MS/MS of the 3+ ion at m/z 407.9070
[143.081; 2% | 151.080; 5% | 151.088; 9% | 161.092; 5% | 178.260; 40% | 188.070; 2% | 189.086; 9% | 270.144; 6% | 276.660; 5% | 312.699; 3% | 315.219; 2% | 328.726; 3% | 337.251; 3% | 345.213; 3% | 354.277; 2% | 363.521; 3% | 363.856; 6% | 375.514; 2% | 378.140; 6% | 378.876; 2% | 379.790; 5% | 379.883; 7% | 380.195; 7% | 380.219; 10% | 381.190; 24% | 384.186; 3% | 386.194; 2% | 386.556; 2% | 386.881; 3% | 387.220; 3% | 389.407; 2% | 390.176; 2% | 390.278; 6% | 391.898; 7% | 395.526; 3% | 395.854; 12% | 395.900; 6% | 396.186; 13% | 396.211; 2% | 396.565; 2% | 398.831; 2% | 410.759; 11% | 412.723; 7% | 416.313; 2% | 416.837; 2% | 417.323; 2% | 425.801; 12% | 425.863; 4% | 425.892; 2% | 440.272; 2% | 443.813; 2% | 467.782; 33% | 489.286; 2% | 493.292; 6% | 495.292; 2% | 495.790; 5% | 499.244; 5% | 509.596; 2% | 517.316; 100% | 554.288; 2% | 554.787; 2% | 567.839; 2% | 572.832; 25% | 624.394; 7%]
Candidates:
1. STVNPVAIHKR (0.99)
Modified residues: none; Molecular formula: C53H92N18O15; Calculated monoisotopic mass: 1220.6990 Da; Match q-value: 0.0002; From protein: Zinc finger protein GLI2 (GLI2, P10070); Taxon: Homo sapiens; Residues the ladder does not order: P5-V6, A7-I8, H9-R11
Fragment matches:
[143.081; 2% unknown | 151.080; 5% unknown | 151.088; 9% unknown | 161.092; 5% a2 | 178.260; 40% unknown | 188.070; 2% unknown | 189.086; 9% b2 | 270.144; 6% b3-H2O | 276.660; 5% unknown | 312.699; 3% y5++ | 315.219; 2% unknown | 328.726; 3% unknown | 337.251; 3% unknown | 345.213; 3% y9+++ | 354.277; 2% unknown | 363.521; 3% unknown | 363.856; 6% unknown | 375.514; 2% unknown | 378.140; 6% unknown | 378.876; 2% unknown | 379.790; 5% unknown | 379.883; 7% unknown | 380.195; 7% unknown | 380.219; 10% unknown | 381.190; 24% unknown | 384.186; 3% b4-H2O | 386.194; 2% unknown | 386.556; 2% unknown | 386.881; 3% unknown | 387.220; 3% unknown | 389.407; 2% unknown | 390.176; 2% unknown | 390.278; 6% unknown | 391.898; 7% unknown | 395.526; 3% unknown | 395.854; 12% unknown | 395.900; 6% unknown | 396.186; 13% unknown | 396.211; 2% unknown | 396.565; 2% unknown | 398.831; 2% unknown | 410.759; 11% y7++ | 412.723; 7% unknown | 416.313; 2% unknown | 416.837; 2% unknown | 417.323; 2% unknown | 425.801; 12% unknown | 425.863; 4% unknown | 425.892; 2% unknown | 440.272; 2% y3 | 443.813; 2% unknown | 467.782; 33% y8++ | 489.286; 2% unknown | 493.292; 6% unknown | 495.292; 2% unknown | 495.790; 5% unknown | 499.244; 5% unknown | 509.596; 2% unknown | 517.316; 100% y9++ | 554.288; 2% unknown | 554.787; 2% unknown | 567.839; 2% y10++ | 572.832; 25% unknown | 624.394; 7% y5]

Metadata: The sample analysed here came from Homo sapiens. The analysis was done without digesting the sample with a protease. For these measurements the instrument was Orbitrap Fusion Lumos and fragmentation was done by CID.